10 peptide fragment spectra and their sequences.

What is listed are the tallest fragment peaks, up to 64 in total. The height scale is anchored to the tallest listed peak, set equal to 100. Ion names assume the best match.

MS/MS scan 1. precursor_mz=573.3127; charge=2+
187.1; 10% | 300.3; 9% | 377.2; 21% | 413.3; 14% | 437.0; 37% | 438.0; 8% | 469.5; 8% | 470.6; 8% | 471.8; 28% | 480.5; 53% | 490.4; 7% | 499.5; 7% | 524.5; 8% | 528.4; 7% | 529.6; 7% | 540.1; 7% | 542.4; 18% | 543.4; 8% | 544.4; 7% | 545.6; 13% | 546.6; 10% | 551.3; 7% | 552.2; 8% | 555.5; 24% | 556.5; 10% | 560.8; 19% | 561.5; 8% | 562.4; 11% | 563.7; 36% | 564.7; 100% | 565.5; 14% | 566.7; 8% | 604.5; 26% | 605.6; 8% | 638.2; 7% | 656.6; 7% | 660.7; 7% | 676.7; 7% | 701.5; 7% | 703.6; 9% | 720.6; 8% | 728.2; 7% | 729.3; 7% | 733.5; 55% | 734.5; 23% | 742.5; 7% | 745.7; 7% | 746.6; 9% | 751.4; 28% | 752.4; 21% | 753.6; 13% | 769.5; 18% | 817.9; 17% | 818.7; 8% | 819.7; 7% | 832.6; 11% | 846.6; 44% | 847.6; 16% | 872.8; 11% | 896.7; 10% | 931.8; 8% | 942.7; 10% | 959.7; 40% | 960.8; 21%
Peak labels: 187.1 (b2) | 300.3 (b3) | 377.2 (y3) | 413.3 (b4) | 480.5 (y8^2+) | 490.4 (y4) | 524.5 (b5-H2O) | 542.4 (b5) | 543.4 (b5 13C) | 564.7 (prec-H2O^2+) | 604.5 (y5) | 605.6 (y5 13C) | 656.6 (b6) | 733.5 (y6) | 734.5 (y6 13C) | 751.4 (b7-H2O) | 769.5 (b7) | 846.6 (y7) | 847.6 (y7 13C) | 942.7 (y8-NH3) | 959.7 (y8) | 960.8 (y8 13C)
ID: SVLLENLSDR (99%)
Theoretical neutral mass: 1144.6088 Da | Mass error: +1.8 ppm | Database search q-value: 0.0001 | Order not shown by the fragments: S1-V2, S8-R10

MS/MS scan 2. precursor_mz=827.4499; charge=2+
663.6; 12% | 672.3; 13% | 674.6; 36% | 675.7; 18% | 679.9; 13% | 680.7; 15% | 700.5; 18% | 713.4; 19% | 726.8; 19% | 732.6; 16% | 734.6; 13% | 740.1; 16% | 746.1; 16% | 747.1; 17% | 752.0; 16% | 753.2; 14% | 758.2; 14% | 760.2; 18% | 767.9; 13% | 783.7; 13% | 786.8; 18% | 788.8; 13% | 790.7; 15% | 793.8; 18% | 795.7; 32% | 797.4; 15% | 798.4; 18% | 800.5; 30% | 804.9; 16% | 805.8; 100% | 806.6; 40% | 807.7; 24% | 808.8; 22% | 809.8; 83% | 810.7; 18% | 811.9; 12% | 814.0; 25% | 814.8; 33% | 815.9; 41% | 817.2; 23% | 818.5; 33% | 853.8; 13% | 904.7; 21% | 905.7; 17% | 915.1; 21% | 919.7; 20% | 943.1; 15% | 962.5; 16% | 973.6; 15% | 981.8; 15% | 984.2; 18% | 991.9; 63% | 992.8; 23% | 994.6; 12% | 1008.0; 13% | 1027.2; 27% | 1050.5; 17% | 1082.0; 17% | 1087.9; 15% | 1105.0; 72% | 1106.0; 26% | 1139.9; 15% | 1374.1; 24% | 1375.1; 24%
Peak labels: 663.6 (b6) | 674.6 (y6) | 675.7 (y6 13C) | 732.6 (b7-H2O) | 805.8 (y7) | 806.6 (y7 13C) | 818.5 (prec-H2O^2+) | 904.7 (y8) | 991.9 (y9) | 992.8 (y9 13C) | 1105.0 (y10) | 1106.0 (y10 13C)
ID: FSDSILSVMPLLGFK (90%)
Theoretical neutral mass: 1652.8848 Da | Mass error: +0.3 ppm | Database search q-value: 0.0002 | Order not shown by the fragments: F1-I5, P10-K15

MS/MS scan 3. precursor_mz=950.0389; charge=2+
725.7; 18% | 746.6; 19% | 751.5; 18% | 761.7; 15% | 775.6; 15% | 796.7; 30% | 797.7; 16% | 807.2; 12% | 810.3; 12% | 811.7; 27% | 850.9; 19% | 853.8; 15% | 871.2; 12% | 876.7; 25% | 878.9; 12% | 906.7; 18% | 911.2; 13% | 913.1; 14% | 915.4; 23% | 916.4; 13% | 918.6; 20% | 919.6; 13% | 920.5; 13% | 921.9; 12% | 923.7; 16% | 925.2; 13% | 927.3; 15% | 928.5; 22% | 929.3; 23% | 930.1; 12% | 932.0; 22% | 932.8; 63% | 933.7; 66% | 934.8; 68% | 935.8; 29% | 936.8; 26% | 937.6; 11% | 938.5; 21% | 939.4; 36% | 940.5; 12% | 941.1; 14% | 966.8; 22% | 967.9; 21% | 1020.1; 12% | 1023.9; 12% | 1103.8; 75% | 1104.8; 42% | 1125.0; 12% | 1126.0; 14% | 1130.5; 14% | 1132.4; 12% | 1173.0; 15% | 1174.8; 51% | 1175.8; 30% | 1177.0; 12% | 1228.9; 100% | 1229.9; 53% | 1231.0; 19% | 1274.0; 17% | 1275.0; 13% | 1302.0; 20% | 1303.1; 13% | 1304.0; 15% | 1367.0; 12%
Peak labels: 725.7 (b7) | 775.6 (y9) | 796.7 (b8) | 797.7 (b8 13C) | 853.8 (b9) | 876.7 (y10) | 921.9 (y20^2+) | 933.7 (y11) | 966.8 (b10) | 1023.9 (b11) | 1103.8 (y13) | 1104.8 (y13 13C) | 1125.0 (b12) | 1174.8 (y14) | 1175.8 (y14 13C) | 1274.0 (y15) | 1275.0 (y15 13C)
ID: GKVDILVAGIGTGGTVTGAGR (90%)
Theoretical neutral mass: 1898.0585 Da | Mass error: +2.5 ppm | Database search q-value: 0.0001 | Order not shown by the fragments: K2-L6, G13-R21

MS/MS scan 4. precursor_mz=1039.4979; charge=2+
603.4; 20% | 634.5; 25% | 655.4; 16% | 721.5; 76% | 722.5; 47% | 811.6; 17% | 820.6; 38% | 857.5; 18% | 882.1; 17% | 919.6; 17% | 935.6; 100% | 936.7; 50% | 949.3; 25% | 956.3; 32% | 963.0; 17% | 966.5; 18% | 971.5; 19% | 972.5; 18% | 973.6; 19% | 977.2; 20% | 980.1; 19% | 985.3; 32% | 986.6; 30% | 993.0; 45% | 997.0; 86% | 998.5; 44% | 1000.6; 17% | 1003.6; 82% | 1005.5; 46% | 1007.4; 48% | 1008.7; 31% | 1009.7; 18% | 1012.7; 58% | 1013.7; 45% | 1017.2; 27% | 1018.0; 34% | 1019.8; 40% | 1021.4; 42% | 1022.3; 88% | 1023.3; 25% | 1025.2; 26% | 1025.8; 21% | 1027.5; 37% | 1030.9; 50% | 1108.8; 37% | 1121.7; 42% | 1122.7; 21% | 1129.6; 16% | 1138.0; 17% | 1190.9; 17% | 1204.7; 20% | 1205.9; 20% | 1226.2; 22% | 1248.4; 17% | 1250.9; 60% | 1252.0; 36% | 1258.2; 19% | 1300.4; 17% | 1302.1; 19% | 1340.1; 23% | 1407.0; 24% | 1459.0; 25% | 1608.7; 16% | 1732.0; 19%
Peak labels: 634.5 (y6) | 655.4 (b6-NH3) | 721.5 (y7) | 811.6 (b8-NH3) | 820.6 (y8) | 935.6 (y9) | 936.7 (y9 13C) | 1030.9 (prec-H2O^2+) | 1121.7 (y11) | 1122.7 (y11 13C) | 1250.9 (y12) | 1252.0 (y12 13C)
ID: QIIDDSGVESVDVSSDGSIR (90%)
Theoretical neutral mass: 2076.9811 Da | Mass error: +0.1 ppm | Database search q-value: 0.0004 | Order not shown by the fragments: Q1-V8, S10-V11, S15-R20

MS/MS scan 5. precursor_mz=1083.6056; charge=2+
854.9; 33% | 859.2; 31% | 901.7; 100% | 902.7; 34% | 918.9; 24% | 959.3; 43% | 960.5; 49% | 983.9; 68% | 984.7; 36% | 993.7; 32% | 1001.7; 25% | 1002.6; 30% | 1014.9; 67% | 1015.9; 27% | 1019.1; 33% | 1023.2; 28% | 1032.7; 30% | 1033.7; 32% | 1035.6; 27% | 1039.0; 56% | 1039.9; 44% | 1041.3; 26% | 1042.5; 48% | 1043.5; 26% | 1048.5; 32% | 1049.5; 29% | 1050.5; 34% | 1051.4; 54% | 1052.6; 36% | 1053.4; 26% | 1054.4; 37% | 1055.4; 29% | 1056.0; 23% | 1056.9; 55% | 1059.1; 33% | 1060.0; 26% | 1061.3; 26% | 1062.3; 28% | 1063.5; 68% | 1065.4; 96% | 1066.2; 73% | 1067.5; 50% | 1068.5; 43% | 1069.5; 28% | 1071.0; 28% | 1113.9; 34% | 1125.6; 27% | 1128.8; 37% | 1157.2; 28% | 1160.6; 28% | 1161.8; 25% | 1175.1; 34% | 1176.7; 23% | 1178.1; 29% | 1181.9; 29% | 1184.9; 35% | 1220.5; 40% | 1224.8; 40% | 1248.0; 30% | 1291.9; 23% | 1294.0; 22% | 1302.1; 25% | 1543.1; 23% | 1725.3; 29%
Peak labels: 901.7 (y10) | 902.7 (y10 13C) | 1014.9 (y11) | 1015.9 (y11 13C) | 1113.9 (y12) | 1184.9 (y13) | 1248.0 (b13-H2O) | 1725.3 (y18)
ID: GTALVGNLQQAVLGGSAAQGVVR (90%)
Theoretical neutral mass: 2165.1917 Da | Mass error: +2.3 ppm | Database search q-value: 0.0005 | Order not shown by the fragments: G1-V5, G6-Q10, G14-R23

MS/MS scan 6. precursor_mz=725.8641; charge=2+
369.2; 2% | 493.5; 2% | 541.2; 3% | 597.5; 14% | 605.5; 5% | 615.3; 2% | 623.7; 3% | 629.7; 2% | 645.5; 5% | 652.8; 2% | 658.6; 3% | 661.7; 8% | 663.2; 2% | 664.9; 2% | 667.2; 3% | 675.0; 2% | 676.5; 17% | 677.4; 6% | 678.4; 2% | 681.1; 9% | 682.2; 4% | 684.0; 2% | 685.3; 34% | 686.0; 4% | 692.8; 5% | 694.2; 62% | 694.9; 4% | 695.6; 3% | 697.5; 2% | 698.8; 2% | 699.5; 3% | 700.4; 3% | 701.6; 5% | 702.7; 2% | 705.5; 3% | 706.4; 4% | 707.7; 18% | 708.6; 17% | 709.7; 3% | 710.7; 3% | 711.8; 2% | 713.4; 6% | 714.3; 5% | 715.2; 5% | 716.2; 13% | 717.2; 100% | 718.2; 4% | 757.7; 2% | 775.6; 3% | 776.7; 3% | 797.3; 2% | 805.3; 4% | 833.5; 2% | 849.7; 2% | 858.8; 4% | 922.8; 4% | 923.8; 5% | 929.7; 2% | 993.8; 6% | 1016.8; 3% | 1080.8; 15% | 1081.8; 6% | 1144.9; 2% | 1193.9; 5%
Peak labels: 597.5 (y11^2+) | 605.5 (y5) | 676.5 (y6 or b6) | 717.2 (prec-H2O^2+) | 993.8 (y9) | 1080.8 (y10) | 1081.8 (y10 13C) | 1193.9 (y11)
ID: EQISAM[Oxidation]VASENKK (99%)
Theoretical neutral mass: 1449.7133 Da | Mass error: +0.2 ppm | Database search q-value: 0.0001 | Order not shown by the fragments: E1-Q2, A5-A8, S9-K13

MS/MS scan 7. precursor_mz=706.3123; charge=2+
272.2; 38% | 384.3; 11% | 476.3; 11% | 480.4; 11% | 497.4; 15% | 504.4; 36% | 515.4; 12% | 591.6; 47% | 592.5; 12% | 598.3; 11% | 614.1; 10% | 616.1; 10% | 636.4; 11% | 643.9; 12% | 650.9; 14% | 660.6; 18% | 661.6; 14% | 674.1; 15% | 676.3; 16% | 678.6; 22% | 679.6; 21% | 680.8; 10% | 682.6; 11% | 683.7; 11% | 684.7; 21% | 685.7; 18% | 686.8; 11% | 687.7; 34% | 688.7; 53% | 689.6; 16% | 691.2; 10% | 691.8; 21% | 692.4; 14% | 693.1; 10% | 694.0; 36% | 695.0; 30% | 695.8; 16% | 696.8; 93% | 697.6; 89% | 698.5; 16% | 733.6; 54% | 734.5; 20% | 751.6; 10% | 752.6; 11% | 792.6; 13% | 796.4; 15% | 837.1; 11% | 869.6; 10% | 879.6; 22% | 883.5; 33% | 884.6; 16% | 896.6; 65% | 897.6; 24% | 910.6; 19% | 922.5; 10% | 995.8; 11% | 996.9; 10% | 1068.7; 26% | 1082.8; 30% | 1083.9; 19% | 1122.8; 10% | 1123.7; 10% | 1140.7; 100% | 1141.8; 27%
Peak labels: 272.2 (y2) | 591.6 (y10^2+) | 796.4 (y6) | 883.5 (y7) | 884.6 (y7 13C) | 1068.7 (y9) | 1123.7 (b10-NH3) | 1140.7 (b10) | 1141.8 (b10 13C)
ID: TELGQSDM[Oxidation]FDPR (90%)
Theoretical neutral mass: 1410.6085 Da | Mass error: +1.1 ppm | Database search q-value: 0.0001 | Order not shown by the fragments: T1-E2, G4-Q5, D7-D10, P11-R12

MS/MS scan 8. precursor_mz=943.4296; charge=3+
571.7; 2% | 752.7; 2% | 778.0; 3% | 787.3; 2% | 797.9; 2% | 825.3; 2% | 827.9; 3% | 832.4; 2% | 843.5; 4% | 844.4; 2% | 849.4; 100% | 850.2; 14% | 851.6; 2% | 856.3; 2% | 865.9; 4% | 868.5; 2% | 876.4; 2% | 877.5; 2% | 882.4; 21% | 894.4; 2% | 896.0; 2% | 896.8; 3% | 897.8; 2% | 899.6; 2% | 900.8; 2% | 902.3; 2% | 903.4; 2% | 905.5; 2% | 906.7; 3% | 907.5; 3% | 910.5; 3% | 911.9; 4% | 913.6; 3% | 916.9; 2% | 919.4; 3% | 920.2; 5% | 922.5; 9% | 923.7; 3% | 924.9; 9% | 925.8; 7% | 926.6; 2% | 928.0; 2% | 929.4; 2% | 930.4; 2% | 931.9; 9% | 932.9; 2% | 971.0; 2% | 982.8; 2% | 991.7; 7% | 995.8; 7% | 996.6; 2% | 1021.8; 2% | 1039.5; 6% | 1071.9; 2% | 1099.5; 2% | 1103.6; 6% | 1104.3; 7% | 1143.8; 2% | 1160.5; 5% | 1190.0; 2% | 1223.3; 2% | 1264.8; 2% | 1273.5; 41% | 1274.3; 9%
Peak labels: 849.4 (y23^3+) | 882.4 (y24^3+) | 894.4 (y7) | 919.4 (b18^2+) | 922.5 (y16-H2O^2+) | 1103.6 (y20^2+) | 1273.5 (y23^2+)
ID: LAVPEIESGAPDSM[Oxidation]HATDPM[Oxidation]VEDTQR (90%)
Theoretical neutral mass: 2827.2640 Da | Mass error: +1.0 ppm | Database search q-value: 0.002 | Order not shown by the fragments: L1-A2, P4-I6, E7-D18, M20-R26

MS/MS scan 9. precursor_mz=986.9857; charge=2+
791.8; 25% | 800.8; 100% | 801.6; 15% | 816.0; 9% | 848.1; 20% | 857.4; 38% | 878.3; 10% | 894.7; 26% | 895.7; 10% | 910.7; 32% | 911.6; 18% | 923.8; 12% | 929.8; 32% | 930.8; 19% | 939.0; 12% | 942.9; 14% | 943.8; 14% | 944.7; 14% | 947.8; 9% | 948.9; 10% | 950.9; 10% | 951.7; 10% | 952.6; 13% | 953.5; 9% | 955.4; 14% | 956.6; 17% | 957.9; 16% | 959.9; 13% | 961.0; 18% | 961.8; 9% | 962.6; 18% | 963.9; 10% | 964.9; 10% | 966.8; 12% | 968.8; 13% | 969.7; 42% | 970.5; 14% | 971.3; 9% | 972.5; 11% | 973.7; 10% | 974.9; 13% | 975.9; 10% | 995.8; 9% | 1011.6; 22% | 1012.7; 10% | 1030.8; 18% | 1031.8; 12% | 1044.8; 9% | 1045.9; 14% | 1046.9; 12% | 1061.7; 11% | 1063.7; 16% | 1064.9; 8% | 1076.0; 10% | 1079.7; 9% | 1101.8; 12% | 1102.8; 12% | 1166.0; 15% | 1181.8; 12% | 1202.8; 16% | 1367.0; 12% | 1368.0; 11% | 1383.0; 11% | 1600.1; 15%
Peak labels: 878.3 (y17^2+) | 910.7 (y7) | 911.6 (y7 13C) | 951.7 (y18^2+) | 962.6 (b11) | 1011.6 (y8) | 1012.7 (y8 13C) | 1063.7 (b12) | 1064.9 (b12 13C) | 1181.8 (y10) | 1383.0 (y13)
ID: AFGMLAGGSGLTPM[Oxidation]YQVTR (85%)
Theoretical neutral mass: 1971.9547 Da | Mass error: +1.1 ppm | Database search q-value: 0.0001 | Order not shown by the fragments: G3-A6, G7-S9, G10-L11, P13-R19

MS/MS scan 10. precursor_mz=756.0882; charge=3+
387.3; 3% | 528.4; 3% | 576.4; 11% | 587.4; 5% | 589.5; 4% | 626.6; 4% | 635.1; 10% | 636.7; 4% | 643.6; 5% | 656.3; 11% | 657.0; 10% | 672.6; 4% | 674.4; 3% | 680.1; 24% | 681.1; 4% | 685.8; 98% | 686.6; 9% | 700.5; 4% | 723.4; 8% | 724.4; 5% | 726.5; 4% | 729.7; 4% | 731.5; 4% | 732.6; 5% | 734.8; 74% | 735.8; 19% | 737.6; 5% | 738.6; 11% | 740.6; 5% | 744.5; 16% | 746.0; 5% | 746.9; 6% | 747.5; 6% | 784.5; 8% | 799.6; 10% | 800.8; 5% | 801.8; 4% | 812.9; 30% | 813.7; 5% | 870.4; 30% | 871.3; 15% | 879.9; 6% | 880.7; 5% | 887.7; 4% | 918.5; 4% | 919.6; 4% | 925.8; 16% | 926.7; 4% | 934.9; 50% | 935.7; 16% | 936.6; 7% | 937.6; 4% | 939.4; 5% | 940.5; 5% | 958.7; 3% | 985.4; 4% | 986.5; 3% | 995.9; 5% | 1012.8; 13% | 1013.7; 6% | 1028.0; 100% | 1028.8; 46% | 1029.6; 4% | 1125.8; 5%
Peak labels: 528.4 (b4) | 685.8 (y13^2+ or y19^3+) | 734.8 (y14^2+) | 799.6 (b15^2+) | 812.9 (y16^2+) | 870.4 (y17^2+) | 934.9 (y18^2+) | 1028.0 (y19^2+)
ID: VLWEDGVPVGYGDPLIALKPK (90%)
Theoretical neutral mass: 2265.2409 Da | Mass error: +0.8 ppm | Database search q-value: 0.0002 | Order not shown by the fragments: V1-L2, G6-V7, P8-L15, I16-K21

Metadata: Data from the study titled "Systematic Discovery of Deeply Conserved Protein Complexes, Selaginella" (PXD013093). The origin of the sample is Selaginella moellendorffii. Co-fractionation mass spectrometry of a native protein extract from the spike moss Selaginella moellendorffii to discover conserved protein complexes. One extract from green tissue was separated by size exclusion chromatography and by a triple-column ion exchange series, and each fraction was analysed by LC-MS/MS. Enzymatic digestion was performed using trypsin. The mass spectrometer used for acquisition was Orbitrap Fusion Lumos. MS2 resolution: low (0.5 m/z tolerance).